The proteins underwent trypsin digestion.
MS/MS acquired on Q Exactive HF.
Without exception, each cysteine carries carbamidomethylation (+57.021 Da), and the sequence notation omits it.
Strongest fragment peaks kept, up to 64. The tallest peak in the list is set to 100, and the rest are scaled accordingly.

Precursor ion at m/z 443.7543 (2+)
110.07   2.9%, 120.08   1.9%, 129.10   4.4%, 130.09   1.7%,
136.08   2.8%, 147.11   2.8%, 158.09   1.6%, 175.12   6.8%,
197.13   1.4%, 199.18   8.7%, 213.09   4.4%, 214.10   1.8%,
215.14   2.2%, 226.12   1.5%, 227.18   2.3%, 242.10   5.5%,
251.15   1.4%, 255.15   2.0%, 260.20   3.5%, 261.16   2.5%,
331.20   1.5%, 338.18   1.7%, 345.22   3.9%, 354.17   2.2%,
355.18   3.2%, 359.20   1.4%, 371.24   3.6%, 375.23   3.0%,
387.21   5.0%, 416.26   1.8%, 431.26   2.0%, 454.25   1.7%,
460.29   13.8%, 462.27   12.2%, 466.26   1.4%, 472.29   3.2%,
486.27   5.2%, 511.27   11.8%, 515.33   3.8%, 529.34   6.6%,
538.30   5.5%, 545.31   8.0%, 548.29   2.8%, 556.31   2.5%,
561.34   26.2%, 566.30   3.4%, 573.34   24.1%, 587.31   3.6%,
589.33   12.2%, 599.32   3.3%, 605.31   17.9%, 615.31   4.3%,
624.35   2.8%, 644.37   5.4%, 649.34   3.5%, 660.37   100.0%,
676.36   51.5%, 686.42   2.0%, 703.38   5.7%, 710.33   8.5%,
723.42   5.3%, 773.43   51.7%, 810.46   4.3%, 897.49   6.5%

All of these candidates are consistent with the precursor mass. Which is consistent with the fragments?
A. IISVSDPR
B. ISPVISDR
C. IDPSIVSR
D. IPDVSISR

D

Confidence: firm, 99%
Marked peaks:
ion	m/z
y1	175.12
y4	462.27
y5	561.34
y6	676.36
y7^2+	387.21
y1-NH3	158.09
Probably co-isolated: LLSNSSGHALLGR, 3+, precursor 442.25. Ions: b2 227.18, y3 345.22, y5 529.34, y8 810.46, y9 897.49